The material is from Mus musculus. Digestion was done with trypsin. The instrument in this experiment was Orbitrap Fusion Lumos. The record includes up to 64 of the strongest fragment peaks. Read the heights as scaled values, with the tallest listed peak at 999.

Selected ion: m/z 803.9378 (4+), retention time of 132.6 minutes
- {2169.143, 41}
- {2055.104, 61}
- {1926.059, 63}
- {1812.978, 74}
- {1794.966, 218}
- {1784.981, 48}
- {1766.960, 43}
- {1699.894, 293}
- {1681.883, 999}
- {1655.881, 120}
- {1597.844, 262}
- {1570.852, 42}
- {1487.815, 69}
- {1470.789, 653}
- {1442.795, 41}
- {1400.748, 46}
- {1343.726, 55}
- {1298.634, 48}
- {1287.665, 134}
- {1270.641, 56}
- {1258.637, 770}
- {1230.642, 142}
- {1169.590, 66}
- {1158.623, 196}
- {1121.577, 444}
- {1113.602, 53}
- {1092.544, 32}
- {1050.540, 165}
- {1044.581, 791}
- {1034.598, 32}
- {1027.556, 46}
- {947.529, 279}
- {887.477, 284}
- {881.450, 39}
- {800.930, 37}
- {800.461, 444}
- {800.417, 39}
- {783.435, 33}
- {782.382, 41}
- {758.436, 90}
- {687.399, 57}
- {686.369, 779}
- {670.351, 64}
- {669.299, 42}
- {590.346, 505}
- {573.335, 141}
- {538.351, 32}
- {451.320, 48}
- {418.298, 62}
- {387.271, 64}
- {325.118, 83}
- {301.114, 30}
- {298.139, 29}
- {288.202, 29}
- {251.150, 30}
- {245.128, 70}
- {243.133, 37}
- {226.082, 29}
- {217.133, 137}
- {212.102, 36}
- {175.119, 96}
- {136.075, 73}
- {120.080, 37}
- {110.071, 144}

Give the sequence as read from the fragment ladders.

For the precursor at m/z 803.9378 in charge state 4+, the neutral mass is 3211.722 Da.

The y-ion series, read from the C-terminus, with a start of 19.018 (water plus a proton):
y1 175.119: +156.101 = R
y2 288.202: +113.083 = L/I
y3 387.271: +99.069 = V
y? 573.335: +186.064 = a mass that would fit W, or A + D, or E + G
y? 800.461: +227.126 = a mass that would fit A + R, or L/I + N, or Q + V
y? 947.529: +147.068 = F
y? 1044.581: +97.052 = P
y? 1158.623: +114.042 = N
y? 1287.665: +129.042 = E
y? 1400.748: +113.083 = L/I
Last y ion to MH+: 1811.98 = residues not identified by this step

Start at 1.007 (a proton) and follow the b series from the N-terminus:
b1 418.298: +417.291 = L/I with the terminal +304.21
b3 590.346: +172.048 = a mass that would fit D + G
b4 687.399: +97.053 = P
b5 758.436: +71.037 = A
b6 887.477: +129.041 = E
b7 1050.540: +163.063 = Y
b8 1121.577: +71.037 = A
b9 1258.637: +137.060 = H
b11 1470.789: +212.152 = a mass that would fit L/I + V
b13 1699.894: +229.105 = a mass that would fit Q + T
b14 1812.978: +113.084 = L/I
b15 1926.059: +113.081 = L/I
b16 2055.104: +129.045 = E
b17 2169.143: +114.039 = N

What the steps support is [+304.2071]-L[gap 172.048]PAEYAH[gap 212.152][gap 229.105]LLENPF[gap 227.126][gap 186.064]VLR; they leave the rest open. Any L could be I.

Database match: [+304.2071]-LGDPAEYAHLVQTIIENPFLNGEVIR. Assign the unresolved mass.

- GD: calculated 172.048, observed 172.048
- LV: calculated 212.152, observed 212.152
- QT: calculated 229.106, observed 229.105
- LN: calculated 227.127, observed 227.126
- GE: calculated 186.064, observed 186.064
Total: 3211.720 Da calculated, 3211.722 Da from the precursor.

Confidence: very strong
Explained peaks:
- H immonium, 110.071
- F immonium, 120.080
- Y immonium, 136.075
- y1, 175.119
- internal-NP, 212.102
- internal-PF-CO, 217.133
- internal-IE, 243.133
- internal-PF, 245.128
- internal-HL, 251.150
- y2, 288.202
- internal-PAE, 298.139
- internal-NGE, 301.114
- y3, 387.271
- b1, 418.298
- y5, 573.335
- b3, 590.346
- internal-PAEYAH, 669.299
- y6-NH3, 670.351
- b10++, 686.369
- b4, 687.399
- b5, 758.436
- y7-NH3, 783.435
- y7, 800.461
- b6, 887.477
- y8, 947.529
- y9-NH3, 1027.556
- y9, 1044.581
- b7, 1050.540
- b8, 1121.577
- y10, 1158.623
- a9, 1230.642
- b9, 1258.637
- y11-NH3, 1270.641
- y11, 1287.665
- y12, 1400.748
- a11, 1442.795
- b11, 1470.789
- y14-NH3, 1597.844
- b13-H2O, 1681.883
- b13, 1699.894
- a14, 1784.981
- b14-H2O, 1794.966
- b14, 1812.978
- b15, 1926.059
- b16, 2055.104
- b17, 2169.143